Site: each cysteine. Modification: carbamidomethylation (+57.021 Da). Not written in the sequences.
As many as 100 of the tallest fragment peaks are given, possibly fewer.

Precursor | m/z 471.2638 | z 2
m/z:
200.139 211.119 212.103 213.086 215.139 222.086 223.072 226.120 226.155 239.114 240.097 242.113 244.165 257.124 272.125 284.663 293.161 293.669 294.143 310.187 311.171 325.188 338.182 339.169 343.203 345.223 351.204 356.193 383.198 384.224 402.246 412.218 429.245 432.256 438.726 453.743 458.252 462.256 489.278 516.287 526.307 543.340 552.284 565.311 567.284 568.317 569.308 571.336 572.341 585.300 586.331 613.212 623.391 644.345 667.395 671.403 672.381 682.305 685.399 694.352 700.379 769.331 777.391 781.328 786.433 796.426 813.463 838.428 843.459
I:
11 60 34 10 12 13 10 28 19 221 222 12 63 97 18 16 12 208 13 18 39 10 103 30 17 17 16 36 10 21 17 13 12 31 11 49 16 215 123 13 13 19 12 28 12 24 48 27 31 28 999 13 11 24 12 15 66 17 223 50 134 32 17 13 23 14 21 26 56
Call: QQVPSIRN (40%) / QQVSPIRN (35%)
Two adjacent residues could be the other way round.
Observed mass: 940.513 Da
Matched peaks (top candidate):
239.114  b2-H2O
240.097  b2-NH3
257.124  b2
284.663  y5-H2O 2+
293.669  y5 2+
325.188  internal QVP
338.182  b3-H2O
339.169  b3-NH3
343.203  y6 2+
356.193  b3
402.246  y3
412.218  internal QVPS
462.256  precursor-H2O 2+
489.278  y4
568.317  y5-H2O
569.308  y5-NH3
586.331  y5
667.395  y6-H2O
685.399  y6
796.426  y7-NH3
813.463  y7

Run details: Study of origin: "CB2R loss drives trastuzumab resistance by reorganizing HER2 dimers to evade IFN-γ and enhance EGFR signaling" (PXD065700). The material is from Homo sapiens. Peptides were produced with trypsin as the protease. The peptide ions were fragmented by HCD; the mass spectrometer was Q Exactive.